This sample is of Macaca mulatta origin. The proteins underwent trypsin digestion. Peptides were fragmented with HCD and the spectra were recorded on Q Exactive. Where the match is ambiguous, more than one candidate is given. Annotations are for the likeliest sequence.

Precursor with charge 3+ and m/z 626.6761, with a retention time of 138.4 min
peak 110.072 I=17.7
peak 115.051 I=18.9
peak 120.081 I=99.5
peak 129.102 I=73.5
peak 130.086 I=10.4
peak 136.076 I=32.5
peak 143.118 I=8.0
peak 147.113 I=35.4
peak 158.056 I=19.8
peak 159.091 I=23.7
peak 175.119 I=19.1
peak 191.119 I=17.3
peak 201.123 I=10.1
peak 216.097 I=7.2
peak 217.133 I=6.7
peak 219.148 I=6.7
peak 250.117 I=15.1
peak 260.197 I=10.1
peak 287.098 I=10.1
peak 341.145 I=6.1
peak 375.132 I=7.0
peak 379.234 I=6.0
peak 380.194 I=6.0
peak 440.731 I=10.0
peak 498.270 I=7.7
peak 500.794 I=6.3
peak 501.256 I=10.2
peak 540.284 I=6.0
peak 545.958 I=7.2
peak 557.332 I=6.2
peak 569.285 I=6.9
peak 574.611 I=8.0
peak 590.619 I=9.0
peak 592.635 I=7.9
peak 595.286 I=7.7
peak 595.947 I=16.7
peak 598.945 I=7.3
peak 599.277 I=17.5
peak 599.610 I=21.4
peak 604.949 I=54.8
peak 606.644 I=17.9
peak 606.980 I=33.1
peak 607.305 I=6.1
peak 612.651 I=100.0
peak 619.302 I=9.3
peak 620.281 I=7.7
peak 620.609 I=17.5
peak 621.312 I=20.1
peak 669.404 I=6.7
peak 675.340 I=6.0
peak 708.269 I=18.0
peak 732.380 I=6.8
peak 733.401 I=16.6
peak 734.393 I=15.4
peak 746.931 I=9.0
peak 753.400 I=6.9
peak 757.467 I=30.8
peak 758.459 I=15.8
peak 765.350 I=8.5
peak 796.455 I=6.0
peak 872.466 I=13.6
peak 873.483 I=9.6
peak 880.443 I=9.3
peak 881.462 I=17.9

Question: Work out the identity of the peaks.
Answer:
147.113 y1+ +K
260.197 y2+ +I
757.467 y6+
379.234 y6++
500.794 y8++ +KD
557.332 y9++ +I
746.931 y12++ +HLE
796.455 y13++ +V
158.056 b1+ +[Carbamyl]-N
287.098 b2+ +E
765.350 b6+
129.102 y1-H2O+
130.086 y1-NH3+
110.072 immonium H
159.091 immonium W

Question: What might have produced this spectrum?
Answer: [Carbamyl]-NEVHLEIKDPTWIIK
Conf.: 85%

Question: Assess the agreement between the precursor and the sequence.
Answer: Compared with the calculated m/z (626.6755), the error amounts to +0.9 ppm.

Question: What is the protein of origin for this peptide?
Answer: Neuronal cell adhesion molecule (NRCAM, F6V7H4), residues 536 to 550.

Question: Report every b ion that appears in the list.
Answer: b1, b2 and b6.